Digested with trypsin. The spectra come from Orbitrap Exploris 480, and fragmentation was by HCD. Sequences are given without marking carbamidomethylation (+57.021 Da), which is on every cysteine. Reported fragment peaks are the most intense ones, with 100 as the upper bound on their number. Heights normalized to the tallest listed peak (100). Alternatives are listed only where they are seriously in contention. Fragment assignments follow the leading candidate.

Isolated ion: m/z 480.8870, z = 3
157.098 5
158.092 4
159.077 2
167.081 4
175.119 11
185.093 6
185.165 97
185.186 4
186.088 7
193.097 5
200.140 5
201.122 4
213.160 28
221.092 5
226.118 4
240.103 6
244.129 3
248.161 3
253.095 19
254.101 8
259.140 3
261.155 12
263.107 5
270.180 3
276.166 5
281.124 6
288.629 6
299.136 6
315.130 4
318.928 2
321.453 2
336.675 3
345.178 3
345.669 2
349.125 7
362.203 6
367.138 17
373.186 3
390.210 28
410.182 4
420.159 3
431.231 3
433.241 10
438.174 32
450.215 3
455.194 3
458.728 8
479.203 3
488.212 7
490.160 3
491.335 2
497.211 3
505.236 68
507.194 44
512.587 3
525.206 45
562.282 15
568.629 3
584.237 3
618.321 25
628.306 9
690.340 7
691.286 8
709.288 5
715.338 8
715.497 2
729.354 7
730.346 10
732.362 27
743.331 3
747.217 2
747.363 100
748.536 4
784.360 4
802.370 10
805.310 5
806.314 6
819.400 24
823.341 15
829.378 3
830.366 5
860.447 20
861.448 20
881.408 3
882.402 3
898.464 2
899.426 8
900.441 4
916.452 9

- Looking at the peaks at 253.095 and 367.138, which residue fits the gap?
  The observed gap, 114.043, agrees with the residue mass of asparagine (N), 114.043.

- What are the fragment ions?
  175.119: y1
276.166: y2
390.210: y3
505.236: y4
618.321: y5
732.362: y6
819.400: y7
916.452: y8
458.728: y8(2+)
253.095: b2
367.138: b3
438.174: b4
525.206: b5
263.107: b5(2+)
709.288: b7
823.341: b8
158.092: y1-NH3
259.140: y2-NH3
373.186: y3-NH3
488.212: y4-NH3
715.338: y6-NH3
802.370: y7-NH3
899.426: y8-NH3
450.215: y8-NH3(2+)
349.125: b3-H2O
420.159: b4-H2O
507.194: b5-H2O
254.101: b5-H2O(2+)
691.286: b7-H2O
805.310: b8-H2O
806.314: b8-NH3
497.211: a5
157.098: int. SP-CO
159.077: int. AS
167.081: int. SP-H2O
185.093: int. SP
186.088: int. NA
281.124: int. PSN-H2O
299.136: int. PSN

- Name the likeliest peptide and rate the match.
  HDNASPSNIDNTR 99%

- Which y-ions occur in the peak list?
  y1, y2, y3, y4, y5, y6, y7 and y8.

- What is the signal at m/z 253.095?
  The signal at m/z 253.095 corresponds to b2, namely the first 2 residues (HD), charge 1+.

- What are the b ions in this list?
  b2, b3, b4, b5, b7 and b8.